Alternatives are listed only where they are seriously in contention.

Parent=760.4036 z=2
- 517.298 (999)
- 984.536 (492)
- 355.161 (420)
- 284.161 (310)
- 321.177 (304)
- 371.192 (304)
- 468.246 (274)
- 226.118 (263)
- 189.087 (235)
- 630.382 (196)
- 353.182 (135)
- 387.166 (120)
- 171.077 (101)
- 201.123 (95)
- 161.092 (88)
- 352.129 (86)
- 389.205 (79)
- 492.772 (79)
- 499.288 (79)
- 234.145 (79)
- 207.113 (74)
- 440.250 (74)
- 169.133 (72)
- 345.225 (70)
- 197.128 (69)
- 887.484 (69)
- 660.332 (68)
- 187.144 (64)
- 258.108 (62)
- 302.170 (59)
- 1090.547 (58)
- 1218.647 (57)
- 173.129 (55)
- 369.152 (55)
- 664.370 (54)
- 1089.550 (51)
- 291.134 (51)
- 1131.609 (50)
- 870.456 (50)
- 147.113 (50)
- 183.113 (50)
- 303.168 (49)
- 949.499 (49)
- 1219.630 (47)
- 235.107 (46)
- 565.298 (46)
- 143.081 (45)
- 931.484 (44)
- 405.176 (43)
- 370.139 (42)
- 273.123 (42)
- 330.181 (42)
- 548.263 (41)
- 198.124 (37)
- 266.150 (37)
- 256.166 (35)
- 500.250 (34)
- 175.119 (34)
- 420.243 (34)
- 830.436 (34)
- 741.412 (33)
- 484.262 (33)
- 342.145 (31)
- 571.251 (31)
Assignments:
m/z 517.30: y5+
m/z 984.54: y9+
m/z 355.16: PQE internal
m/z 284.16: b3-H2O+
m/z 321.18: y3+
m/z 371.19: b4-H2O+
m/z 468.25: PQEL internal
m/z 226.12: PQ internal
m/z 189.09: b2+
m/z 630.38: y6+
m/z 171.08: b2-H2O+
m/z 201.12: IS internal
m/z 161.09: a2+
m/z 389.21: b4+
m/z 492.77: y9++
m/z 499.29: y5-H2O+
m/z 234.15: y2+
m/z 207.11: SF-CO internal
m/z 169.13: PV-CO internal
m/z 197.13: PV internal
m/z 887.48: y8+
m/z 258.11: QE internal
m/z 302.17: b3+
m/z 1218.65: y11+
m/z 173.13: IS-CO internal
m/z 664.37: PQELPV internal
m/z 1131.61: y10+
m/z 870.46: y8-NH3+
m/z 147.11: y1+
m/z 183.11: IS-H2O internal
m/z 303.17: y3-H2O+
m/z 235.11: SF internal
m/z 565.30: PQELP internal
m/z 198.12: PQ-CO internal
m/z 420.24: y4+
m/z 741.41: y7-H2O+
m/z 484.26: y9-NH3++
Suggested sequence: STISFPQELPVSSK (99%)
Mods: none
Formula: C68H110N16O23
Monoisotopic mass: 1518.7930 Da
Precursor mass error: -0.2 ppm
Matched intensity: 79%
Backbone bonds with an ion: 11 of 13
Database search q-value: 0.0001
From protein: Aminopeptidase (MMYC01_201659, A0A175WFB6)
Organism: Madurella mycetomatis
Measured neutral mass: 1518.793 Da
Order not shown by the fragments: S1-T2, Q7-E8

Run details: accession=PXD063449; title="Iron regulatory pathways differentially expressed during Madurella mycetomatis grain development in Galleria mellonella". Species: Madurella mycetomatis. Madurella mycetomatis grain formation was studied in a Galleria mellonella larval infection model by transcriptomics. Recorded for this sample: strain: MM55; material: mycelia; treatment: iron limitation; time: 7 days; medium: iron-deplete yeast nitrogen base with glucose and glutamine, pH 6.5; extract: SDS lysate, FASP tryptic digest. The protease used was trypsin. Instrument: Q Exactive; fragmentation: HCD.